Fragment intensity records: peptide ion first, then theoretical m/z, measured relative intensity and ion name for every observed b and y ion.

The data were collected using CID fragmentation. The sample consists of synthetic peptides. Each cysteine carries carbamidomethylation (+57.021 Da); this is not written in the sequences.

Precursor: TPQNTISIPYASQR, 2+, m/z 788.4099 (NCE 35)
303.178 1 y2
327.166 2 b3
390.210 4 y3
417.727 1 y7++
441.209 3 b4
461.243 3 y8++
461.247 3 y4
542.257 6 b5
568.309 1 y10++
624.310 2 y5
625.330 1 y11++
655.341 8 b6
689.360 6 y12++
721.363 100 y6
737.886 5 y13++
742.373 3 b7
834.447 11 y7
855.457 10 b8
921.479 53 y8
952.510 1 b9
1034.563 18 y9
1115.573 1 b10
1135.611 8 y10
1186.610 1 b11
1249.654 8 y11
1273.642 1 b12
1377.712 2 y12
1401.701 1 b13
1474.765 1 y13

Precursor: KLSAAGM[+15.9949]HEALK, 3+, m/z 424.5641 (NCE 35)
147.113 5 y1
166.121 1 y3++
236.150 1 b5++
242.186 6 b2
260.197 2 y2
264.661 1 b6++
299.171 4 y5++
329.218 2 b3
331.234 6 y3
338.178 1 b7++
400.255 5 b4
401.200 6 y7++
406.708 9 b8++
436.718 4 y8++
460.277 6 y4
471.229 7 b9++
471.293 7 b5
472.237 7 y9++
506.748 12 b10++
515.753 100 y10++
528.314 6 b6
563.290 26 b11++
572.295 80 y11++
597.336 5 y5
675.349 1 b7
744.371 1 y6
801.392 2 y7
812.408 1 b8
872.429 1 y8
943.467 1 y9
1030.499 1 y10

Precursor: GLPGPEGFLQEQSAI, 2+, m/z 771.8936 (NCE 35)
268.166 1 b3
290.171 13 y3
325.187 7 b4
418.230 13 y4
422.240 2 b5
547.272 32 y5
551.282 29 b6
608.304 14 b7
675.331 75 y6
755.372 84 b8
788.415 42 y7
868.456 100 b9
935.483 12 y8
992.505 34 y9
996.515 92 b10
1121.547 1 y10
1125.557 32 b11
1218.600 16 y11
1253.616 54 b12
1275.622 3 y12
1340.648 29 b13
1372.674 3 y13
1411.685 13 b14
1485.758 1 y14

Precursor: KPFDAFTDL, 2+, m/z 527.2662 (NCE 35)
226.155 6 b2
247.129 41 y2
280.147 1 b5++
348.177 20 y3
353.682 2 b6++
373.223 6 b3
404.205 6 b7++
461.719 62 b8++
488.250 9 b4
495.245 23 y4
559.287 20 b5
566.282 4 y5
681.309 3 y6
706.356 65 b6
807.404 96 b7
828.377 5 y7
922.430 100 b8
925.430 4 y8

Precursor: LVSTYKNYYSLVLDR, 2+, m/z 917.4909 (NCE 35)
290.146 1 y2
300.192 1 b3
401.239 1 b4
403.230 8 y3
433.243 1 y7++
485.256 1 b8++
502.298 9 y4
514.774 1 y8++
564.303 4 b5
610.303 1 b10++
615.382 6 y5
635.843 8 y10++
666.845 1 b11++
692.398 2 b6
702.414 22 y6
716.380 1 b12++
717.375 8 y11++
767.899 12 y12++
772.922 1 b13++
806.441 7 b7
811.415 66 y13++
830.435 1 b14++
860.949 10 y14++
865.478 36 y7
969.504 7 b8
1028.541 40 y8
1132.567 5 b9
1142.584 100 y9
1219.599 3 b10
1270.679 46 y10
1332.683 4 b11
1431.752 6 b12
1433.742 15 y11
1534.790 4 y12
1544.836 2 b13
1621.822 8 y13
1659.863 9 b14
1720.891 1 y14